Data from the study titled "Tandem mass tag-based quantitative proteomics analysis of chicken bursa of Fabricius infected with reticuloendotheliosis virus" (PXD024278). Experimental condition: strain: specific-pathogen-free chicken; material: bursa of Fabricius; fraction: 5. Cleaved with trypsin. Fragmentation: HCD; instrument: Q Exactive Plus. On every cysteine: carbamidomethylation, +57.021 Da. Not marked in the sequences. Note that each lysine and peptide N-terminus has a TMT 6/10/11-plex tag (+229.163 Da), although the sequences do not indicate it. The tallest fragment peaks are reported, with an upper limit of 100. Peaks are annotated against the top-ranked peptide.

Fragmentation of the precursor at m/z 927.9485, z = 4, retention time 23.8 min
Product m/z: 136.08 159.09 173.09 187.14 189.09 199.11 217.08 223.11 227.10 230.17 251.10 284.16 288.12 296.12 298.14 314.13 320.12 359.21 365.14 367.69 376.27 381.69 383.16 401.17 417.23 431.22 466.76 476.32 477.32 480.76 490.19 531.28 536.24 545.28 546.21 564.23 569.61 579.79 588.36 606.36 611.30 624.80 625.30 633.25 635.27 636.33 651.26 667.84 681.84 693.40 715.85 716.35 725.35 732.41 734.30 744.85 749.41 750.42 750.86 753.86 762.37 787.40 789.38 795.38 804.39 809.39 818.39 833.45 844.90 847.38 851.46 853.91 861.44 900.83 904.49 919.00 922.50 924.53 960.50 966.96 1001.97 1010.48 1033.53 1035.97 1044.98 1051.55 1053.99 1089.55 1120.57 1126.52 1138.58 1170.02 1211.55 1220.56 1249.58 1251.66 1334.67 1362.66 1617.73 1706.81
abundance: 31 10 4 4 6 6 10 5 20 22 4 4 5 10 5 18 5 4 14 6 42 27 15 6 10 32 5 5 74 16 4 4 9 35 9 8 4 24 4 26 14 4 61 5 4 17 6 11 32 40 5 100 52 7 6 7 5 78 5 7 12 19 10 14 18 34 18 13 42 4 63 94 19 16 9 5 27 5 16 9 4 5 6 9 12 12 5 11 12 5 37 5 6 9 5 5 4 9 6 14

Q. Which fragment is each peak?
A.
ion	m/z
b10-H2O++	716.35
b12++	853.91
y5	750.42
y2	477.32
y6	851.46
b8++	625.30
b10++	725.35
b12-H2O++	844.90
y1	376.27
y4	693.40
y9	1138.58
b7++	545.28
b11-H2O++	809.39
b9++	681.84
b5++	431.22
imm(Y)	136.08
y7	922.50
b4++	381.69
y3	606.36
intact tag	230.17
int. PE	227.10
b5	861.44
int. PES	314.13
b11++	818.39
b6++	480.76
b6	960.50
b12	1706.81
y6-H2O	833.45
y8	1051.55
b16-H2O++	1044.98
y9-H2O	1120.57
b4	762.37
b7	1089.55
int. PES-H2O	296.12
imm(W)	159.09
int. ES	217.08
b19-H2O++	1220.56
b14++	966.96
b9	1362.66
y7-H2O	904.49
int. PESSY	564.23
y5-H2O	732.41
y8-H2O	1033.53
int. PESSYS	651.26
int. PESS	401.17
int. PE-CO	199.11
int. ST	189.09
int. SY-CO	223.11
b17-H2O++	1126.52
int. APE	298.14
int. SEA	288.12
b16++	1053.99
b18-H2O++	1170.02
y10	1251.66
b8	1249.58
b15++	1010.48
int. ECIS	490.19
int. AT	173.09
y3-H2O	588.36
int. SY	251.10
b1	359.21
b12+++	569.61
a9	1334.67

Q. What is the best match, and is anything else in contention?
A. EHEHVVECISWAPESSYSTISEATGSETK
Confidence in the match: near certain

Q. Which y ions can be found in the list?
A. y1, y2, y3, y4, y5, y6, y7, y8, y9 and y10.

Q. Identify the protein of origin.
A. Lissencephaly-1 homolog (PAFAH1B1, Q9PTR5), residues 274 to 302.